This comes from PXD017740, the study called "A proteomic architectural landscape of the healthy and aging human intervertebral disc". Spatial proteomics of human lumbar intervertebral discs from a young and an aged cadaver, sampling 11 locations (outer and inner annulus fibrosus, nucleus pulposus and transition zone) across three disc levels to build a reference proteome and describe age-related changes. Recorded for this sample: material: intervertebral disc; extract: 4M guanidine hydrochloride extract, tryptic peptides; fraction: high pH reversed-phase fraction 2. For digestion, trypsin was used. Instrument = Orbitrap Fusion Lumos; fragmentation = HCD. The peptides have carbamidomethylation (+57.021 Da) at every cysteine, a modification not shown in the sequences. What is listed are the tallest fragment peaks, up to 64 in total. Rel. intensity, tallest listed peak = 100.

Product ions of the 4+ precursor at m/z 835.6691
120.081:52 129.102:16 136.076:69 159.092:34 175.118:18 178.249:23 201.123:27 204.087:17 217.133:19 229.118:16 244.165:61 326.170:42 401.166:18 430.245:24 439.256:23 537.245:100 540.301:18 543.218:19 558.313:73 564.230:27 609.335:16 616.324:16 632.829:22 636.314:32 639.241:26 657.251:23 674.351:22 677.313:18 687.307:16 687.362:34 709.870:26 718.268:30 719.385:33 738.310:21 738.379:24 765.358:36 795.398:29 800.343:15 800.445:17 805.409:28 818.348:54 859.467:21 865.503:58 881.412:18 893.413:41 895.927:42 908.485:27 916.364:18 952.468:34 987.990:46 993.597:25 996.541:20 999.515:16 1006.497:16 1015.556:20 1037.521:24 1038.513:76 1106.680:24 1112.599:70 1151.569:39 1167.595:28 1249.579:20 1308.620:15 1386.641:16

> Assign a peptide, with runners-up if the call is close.
VPNNALEGLENLTALYLQHNEIQEVGSSMR (0.98)

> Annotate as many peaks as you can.
imm. Y: 136.076
y(1): 175.118
y(5): 537.245
b(6): 609.335
y(6): 636.314
b(7): 738.379
y(7): 765.358
b(8): 795.398
y(8): 893.413
y(15) 2+: 895.927
b(9): 908.485
y(16) 2+: 952.468
y(17) 2+: 987.990
y(9): 1006.497
b(10): 1037.521
y(18) 2+: 1038.513
b(11): 1151.569
b(21) 2+: 1167.595
y(11): 1249.579
y(12): 1386.641

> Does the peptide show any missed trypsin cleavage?
No.